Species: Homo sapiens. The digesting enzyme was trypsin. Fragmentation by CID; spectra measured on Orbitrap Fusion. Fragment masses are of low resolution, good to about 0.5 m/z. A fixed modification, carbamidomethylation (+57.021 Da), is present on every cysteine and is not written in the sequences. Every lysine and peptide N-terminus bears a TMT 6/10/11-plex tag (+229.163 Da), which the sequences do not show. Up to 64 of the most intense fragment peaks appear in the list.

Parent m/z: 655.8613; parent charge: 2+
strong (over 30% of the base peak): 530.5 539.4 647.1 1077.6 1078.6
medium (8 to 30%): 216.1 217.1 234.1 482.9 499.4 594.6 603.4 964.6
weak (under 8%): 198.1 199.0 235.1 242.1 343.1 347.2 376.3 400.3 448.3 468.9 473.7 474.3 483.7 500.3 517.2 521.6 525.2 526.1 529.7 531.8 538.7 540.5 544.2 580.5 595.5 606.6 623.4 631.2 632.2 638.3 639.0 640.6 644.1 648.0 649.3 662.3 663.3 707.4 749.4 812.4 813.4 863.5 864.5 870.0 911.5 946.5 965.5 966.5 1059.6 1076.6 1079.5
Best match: AVVYSNTIQS
How sure: 99%
PTMs: only the fixed ones | Chemical formula: C55[13C]4H96N13[15N]O19 | Calculated monoisotopic mass: 1309.7081 Da | Share of listed intensity explained: 51% | Backbone bonds with an ion: 7 of 9 | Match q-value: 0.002
Annotated peaks: 216.1 y2-H2O+, 234.1 y2+, 347.2 y3+, 400.3 b2+, 448.3 y4+, 499.4 b3+, 500.3 b3+ M+1, 544.2 y5-H2O+, 647.1 prec-H2O++, 662.3 b4+, 663.3 b4+ M+1, 749.4 b5+, 812.4 y7+, 813.4 y7+ M+1, 863.5 b6+, 864.5 b6+ M+1, 911.5 y8+, 946.5 b7-H2O+, 964.6 b7+, 965.5 b7+ M+1, 1059.6 b8-H2O+, 1077.6 b8+, 1078.6 b8+ M+1